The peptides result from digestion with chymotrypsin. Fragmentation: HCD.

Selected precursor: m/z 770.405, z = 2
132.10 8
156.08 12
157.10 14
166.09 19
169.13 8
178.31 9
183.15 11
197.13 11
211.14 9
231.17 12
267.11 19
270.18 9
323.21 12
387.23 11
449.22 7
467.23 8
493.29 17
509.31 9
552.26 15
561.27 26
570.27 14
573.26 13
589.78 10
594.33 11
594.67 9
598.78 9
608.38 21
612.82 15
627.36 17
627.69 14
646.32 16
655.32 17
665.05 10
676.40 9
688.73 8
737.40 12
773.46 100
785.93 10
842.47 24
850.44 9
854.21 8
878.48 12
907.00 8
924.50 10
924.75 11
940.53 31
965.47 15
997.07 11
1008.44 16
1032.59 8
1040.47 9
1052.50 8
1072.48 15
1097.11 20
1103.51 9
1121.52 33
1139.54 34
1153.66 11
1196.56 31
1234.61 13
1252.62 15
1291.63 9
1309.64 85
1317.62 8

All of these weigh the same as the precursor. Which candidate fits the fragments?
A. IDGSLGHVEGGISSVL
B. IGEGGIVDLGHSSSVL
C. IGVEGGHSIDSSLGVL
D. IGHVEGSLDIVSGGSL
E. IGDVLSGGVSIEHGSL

Which one? C, IGVEGGHSIDSSLGVL.

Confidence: 99%
Annotated peaks: 132.10 is y1 | 231.17 is y2 | 270.18 is b3 | 561.27 is b12-H2O(2+) | 570.27 is b12(2+) | 646.32 is b14-H2O(2+) | 655.32 is b14(2+) | 850.44 is b9 | 965.47 is b10 | 1052.50 is b11 | 1121.52 is b12-H2O | 1139.54 is b12 | 1234.61 is b13-H2O | 1252.62 is b13 | 1291.63 is b14-H2O | 1309.64 is b14